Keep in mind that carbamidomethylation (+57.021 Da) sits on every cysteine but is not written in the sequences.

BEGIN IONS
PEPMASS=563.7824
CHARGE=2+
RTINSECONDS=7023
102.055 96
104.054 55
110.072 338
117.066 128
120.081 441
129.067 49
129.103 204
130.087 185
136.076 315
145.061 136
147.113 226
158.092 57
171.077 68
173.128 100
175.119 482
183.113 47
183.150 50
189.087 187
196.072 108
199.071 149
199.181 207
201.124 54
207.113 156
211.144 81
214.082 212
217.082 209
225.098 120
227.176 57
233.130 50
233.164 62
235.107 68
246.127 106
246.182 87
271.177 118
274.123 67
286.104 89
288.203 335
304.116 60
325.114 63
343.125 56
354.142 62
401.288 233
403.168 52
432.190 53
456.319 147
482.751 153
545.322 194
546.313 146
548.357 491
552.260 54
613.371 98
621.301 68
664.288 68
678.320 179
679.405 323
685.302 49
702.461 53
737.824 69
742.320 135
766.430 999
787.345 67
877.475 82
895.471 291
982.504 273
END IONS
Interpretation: GSSESMFLLR [secure, 99%]
Modified residues: none
Calculated mass: 1125.5488 Da
Backbone bonds with an ion: 7 of 9
From protein: Zinc finger and BTB domain containing 21 (ZBTB21, A0A8V0Y7J4)
Position in protein: 283-292
Neutral mass: 1125.550 Da
Order taken from the database: G1-S2, S5-M6
Fragment ions:
mz,ion
102.055,imm E
104.054,imm M
117.066,a2
120.081,imm F
145.061,b2
158.092,y1-17
175.119,y1
189.087,internal SE-28
199.071,internal SE-18
199.181,internal LL-28
214.082,b3-18
217.082,internal SE
227.176,internal LL
271.177,y2-17
286.104,internal SSE-18
288.203,y2
304.116,internal SSE
343.125,b4-18
401.288,y3
482.751,y8-18(2+)
548.357,y4
766.430,y6
895.471,y7
982.504,y8

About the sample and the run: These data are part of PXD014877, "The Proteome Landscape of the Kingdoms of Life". Experimental condition: organism: Gallus gallus; fraction: high-pH fraction 7. Cleavage enzyme: trypsin. The mass spectrometer used was Q Exactive, with HCD as the fragmentation method.